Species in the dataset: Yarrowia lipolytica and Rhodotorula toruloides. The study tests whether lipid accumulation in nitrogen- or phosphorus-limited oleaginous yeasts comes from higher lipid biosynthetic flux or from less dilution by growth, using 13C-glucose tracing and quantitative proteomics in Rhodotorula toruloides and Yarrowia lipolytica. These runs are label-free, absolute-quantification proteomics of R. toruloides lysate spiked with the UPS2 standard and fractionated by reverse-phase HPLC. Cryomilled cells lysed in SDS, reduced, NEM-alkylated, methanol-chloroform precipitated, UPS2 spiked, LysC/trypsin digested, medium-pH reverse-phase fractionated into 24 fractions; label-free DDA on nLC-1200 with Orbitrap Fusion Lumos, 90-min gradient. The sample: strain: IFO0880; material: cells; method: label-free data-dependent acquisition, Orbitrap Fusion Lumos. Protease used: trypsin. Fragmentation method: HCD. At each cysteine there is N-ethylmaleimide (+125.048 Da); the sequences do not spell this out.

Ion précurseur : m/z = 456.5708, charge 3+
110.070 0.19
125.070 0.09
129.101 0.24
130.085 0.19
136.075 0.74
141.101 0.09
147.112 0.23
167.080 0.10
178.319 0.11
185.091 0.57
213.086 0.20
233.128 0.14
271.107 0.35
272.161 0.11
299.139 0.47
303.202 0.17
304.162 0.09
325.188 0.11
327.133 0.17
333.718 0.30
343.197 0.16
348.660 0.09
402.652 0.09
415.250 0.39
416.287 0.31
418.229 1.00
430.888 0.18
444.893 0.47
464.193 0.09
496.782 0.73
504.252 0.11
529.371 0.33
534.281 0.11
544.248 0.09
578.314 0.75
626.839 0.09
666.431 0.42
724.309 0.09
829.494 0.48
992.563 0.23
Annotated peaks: y1+ +K 147.112, y3+ +GV 303.202, y4+ +L 416.287, y5+ +L 529.371, y6+ +H 666.431, y6++ 333.718, y7+ +Y 829.494, y7++ 415.250, y8+ +Y 992.563, y8++ 496.782, y9++ +Y 578.314, y10++ +P 626.839, y10+++ 418.229, b2+ +DP 213.086, y1-H2O+ 129.101, y1-NH3+ 130.085, a2+ 185.091, internal YY-CO 299.139, internal YY 327.133, internal YYH 464.193, internal PYYYH 724.309, imm(H) 110.070, imm(Y) 136.075
Peptide call: DPYYYHLLGVK [99%]
Elemental formula: C67H94N14O17 | Mass error: -1.1 ppm | Bonds covered: 9 of 10 | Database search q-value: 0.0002 | Neutral mass: 1366.691 Da | Residues the ladder does not order: G9-V10